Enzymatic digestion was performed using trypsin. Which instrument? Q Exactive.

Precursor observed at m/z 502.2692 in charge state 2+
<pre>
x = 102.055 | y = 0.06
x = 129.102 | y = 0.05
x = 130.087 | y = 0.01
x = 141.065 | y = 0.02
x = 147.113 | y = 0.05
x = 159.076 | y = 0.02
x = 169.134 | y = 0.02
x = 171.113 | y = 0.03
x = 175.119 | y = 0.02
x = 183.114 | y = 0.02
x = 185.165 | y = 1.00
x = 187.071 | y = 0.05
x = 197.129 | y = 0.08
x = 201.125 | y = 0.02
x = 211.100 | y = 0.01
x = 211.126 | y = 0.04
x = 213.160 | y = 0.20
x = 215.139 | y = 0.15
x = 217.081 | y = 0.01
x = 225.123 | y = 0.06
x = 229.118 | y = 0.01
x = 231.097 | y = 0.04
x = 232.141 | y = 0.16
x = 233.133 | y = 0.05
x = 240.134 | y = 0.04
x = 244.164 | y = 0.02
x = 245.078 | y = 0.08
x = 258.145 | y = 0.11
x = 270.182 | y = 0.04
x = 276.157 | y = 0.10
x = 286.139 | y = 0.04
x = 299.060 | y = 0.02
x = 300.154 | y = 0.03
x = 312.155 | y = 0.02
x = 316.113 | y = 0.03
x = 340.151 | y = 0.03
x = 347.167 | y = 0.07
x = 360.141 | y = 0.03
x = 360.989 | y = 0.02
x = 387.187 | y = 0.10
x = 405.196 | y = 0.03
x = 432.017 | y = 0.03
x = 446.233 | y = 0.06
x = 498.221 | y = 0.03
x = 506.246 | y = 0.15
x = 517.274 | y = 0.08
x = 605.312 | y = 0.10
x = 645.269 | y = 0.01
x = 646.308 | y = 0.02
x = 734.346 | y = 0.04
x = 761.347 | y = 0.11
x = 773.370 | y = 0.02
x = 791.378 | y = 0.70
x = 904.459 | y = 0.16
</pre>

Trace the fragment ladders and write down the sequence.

The precursor sits at m/z 502.2692 with charge 2+, so the neutral mass is 1002.524 Da.

y ions, from the C-terminus, starting at water plus a proton (19.018):
y1 147.113: +128.095 = K
y2 276.157: +129.044 = E
y3 405.196: +129.039 = E
y4 506.246: +101.050 = T
y5 605.312: +99.066 = V
y6 734.346: +129.034 = E
y7 791.378: +57.032 = G
y8 904.459: +113.081 = L/I
Remaining mass between the last y ion and MH+: 99.07 = V

b ladder (N-terminus first), start = proton (1.007):
b2 213.160: +212.153 = a gap consistent with L/I + V
b3 270.182: +57.022 = G

The matched peptide is VLGEVTEEK, calculated mass 1002.523 Da. Caveat: nothing in these steps tells L from I.

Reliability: high
Peak identities: 102.055 -> Imm-E; 129.102 -> y1-H2O; 130.087 -> y1-NH3; 147.113 -> y1; 159.076 -> internal-GE-CO; 171.113 -> internal-LG; 183.114 -> internal-VT-H2O; 185.165 -> a2; 187.071 -> internal-GE; 201.125 -> internal-VT; 213.160 -> b2; 229.118 -> internal-EV; 231.097 -> internal-TE; 258.145 -> y2-H2O; 270.182 -> b3; 276.157 -> y2; 286.139 -> internal-GEV; 300.154 -> internal-LGE; 360.141 -> internal-TEE; 387.187 -> y3-H2O; 405.196 -> y3; 506.246 -> y4; 605.312 -> y5; 734.346 -> y6; 773.370 -> y7-H2O; 791.378 -> y7; 904.459 -> y8